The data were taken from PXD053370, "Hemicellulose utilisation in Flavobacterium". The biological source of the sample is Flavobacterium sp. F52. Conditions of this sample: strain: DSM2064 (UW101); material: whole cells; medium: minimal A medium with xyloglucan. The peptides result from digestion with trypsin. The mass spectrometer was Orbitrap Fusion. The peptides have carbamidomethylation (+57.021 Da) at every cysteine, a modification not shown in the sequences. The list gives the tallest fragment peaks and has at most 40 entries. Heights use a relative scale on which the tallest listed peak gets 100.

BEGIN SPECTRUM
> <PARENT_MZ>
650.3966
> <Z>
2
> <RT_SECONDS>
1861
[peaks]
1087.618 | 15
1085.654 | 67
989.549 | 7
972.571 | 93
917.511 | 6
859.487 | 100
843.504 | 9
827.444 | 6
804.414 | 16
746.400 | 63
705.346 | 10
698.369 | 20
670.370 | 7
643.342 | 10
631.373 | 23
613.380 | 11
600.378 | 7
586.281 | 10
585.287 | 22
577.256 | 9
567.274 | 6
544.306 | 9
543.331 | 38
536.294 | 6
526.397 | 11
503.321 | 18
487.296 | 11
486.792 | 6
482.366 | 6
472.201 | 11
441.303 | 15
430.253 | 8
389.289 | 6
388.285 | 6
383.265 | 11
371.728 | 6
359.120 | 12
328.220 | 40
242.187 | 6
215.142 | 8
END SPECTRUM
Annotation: b2 = 215.142; LK internal = 242.187; b3 = 328.220; DQD internal = 359.120; y3 = 388.285; y7^2+ = 430.253; b4 = 441.303; LDQD internal = 472.201; y8^2+ = 486.792; y4 = 503.321; y9^2+ = 543.331; y5 = 631.373; y6 = 746.400; y7 = 859.487; y8 = 972.571; y9 = 1085.654
Interpretation: TILLLDQDLKK (99%)
Modifications: none | Elemental formula: C59H106N14O18 | Calculated mass: 1298.7810 Da | Mass error: -1.8 ppm | Intensity explained: 68% | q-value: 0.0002 | Measured neutral mass: 1298.779 Da | Order taken from the database: T1-I2, L9-K11